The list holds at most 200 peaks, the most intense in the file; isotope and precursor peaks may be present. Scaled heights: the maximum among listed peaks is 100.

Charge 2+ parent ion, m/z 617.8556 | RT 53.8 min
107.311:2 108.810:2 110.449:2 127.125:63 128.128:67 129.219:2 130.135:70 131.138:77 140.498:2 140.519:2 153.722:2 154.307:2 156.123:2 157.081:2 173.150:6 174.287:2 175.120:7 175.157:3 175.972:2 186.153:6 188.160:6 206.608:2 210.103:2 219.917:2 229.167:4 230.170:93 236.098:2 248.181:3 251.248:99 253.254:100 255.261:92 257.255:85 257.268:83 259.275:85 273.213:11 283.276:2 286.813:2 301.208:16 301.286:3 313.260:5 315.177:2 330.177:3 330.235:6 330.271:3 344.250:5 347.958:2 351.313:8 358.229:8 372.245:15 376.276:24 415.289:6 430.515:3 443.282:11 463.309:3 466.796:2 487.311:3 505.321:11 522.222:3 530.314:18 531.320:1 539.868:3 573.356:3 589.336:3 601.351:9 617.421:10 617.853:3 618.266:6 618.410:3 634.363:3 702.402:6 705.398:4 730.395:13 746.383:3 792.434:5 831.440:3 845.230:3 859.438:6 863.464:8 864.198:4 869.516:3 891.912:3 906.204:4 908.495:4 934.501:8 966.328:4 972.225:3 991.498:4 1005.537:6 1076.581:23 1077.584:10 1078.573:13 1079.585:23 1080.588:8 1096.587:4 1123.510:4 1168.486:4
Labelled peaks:
| m/z | ion |
|---|---|
| 376.276 | y1 +K[TMT6plex] |
| 505.321 | y2 +E |
| 634.363 | y3 +E |
| 705.398 | y4 +A |
| 792.434 | y5 +S |
| 863.464 | y6 +A |
| 934.501 | y7 +A |
| 301.208 | b1 +[TMT6plex]-A |
| 372.245 | b2 +A |
| 443.282 | b3 +A |
| 530.314 | b4 +S |
| 601.351 | b5 +A |
| 730.395 | b6 +E |
| 859.438 | b7 +E |
| 487.311 | y2-H2O |
| 273.213 | a1 |
| 344.250 | a2 |
| 415.289 | a3 |
| 573.356 | a5 |
| 702.402 | a6 |
| 831.440 | a7 |
| 617.853 | parent++ |
| 230.170 | tag ion |
| 127.125 | reporter |
| 128.128 | reporter |
| 130.135 | reporter |
| 131.138 | reporter |
| 531.320 | b4 isotope |
First choice: [TMT6plex]-AAASAEEK[TMT6plex]
Est. probability: 99%
Not ruled out: none
Modifications: a TMT 6/10/11-plex tag on the N-terminus and a TMT 6/10/11-plex tag on K8
Molecular formula: C47[13C]8H93N11[15N]2O18
Theoretical neutral mass: 1233.6971 Da
Source protein: RNA-binding protein 25 (MGAL_10B064059, A0A8B6GAV0)
Measured neutral mass: 1233.697 Da

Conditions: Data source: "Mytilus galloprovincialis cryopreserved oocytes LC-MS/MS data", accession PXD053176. This one is from Mytilus galloprovincialis. Conditions of this sample: material: oocytes; multiplexed conditions: seawater control, DMSO 1.5 M, ethylene glycol 1.5 M, each cryoprotectant with flash freezing or monitored slow freezing; fraction: 2. The protein sample was treated with trypsin for digestion. The mass spectrometer was LTQ Orbitrap Elite.